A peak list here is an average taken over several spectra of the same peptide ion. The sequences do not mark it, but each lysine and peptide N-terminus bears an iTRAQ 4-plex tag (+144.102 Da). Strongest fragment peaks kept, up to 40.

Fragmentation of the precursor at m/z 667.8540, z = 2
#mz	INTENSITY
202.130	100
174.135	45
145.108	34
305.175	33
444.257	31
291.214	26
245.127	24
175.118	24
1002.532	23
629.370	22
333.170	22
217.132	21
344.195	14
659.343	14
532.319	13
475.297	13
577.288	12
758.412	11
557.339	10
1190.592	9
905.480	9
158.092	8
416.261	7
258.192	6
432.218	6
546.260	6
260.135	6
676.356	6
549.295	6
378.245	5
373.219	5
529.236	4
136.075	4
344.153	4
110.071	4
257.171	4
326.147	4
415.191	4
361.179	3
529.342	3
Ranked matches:
1. GMPFVLNAGER, 0.99
PTMs: only the fixed ones | Theoretical neutral mass: 1333.6934 Da | Share of listed intensity explained: 71% | Source protein: Alpha-glucan water dikinase 1, chloroplastic (GWD1, Q9SAC6) | Taxon: Arabidopsis thaliana
Assignments:
intact tag: 145.108
y(1)-17: 158.092
a(1): 174.135
y(1): 175.118
b(1): 202.130
int PF-28: 217.132
int PF: 245.127
a(2): 305.175
b(2): 333.170
y(3)-17: 344.153
int PFV: 344.195
y(3): 361.179
y(4)-17: 415.191
y(4): 432.218
y(5)-17: 529.236
y(5): 546.260
a(4): 549.295
b(4): 577.288
y(6): 659.343
b(5): 676.356
y(7): 758.412
y(8): 905.480
y(9): 1002.532

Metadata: Sample origin: Arabidopsis thaliana. Acquired with HCD fragmentation.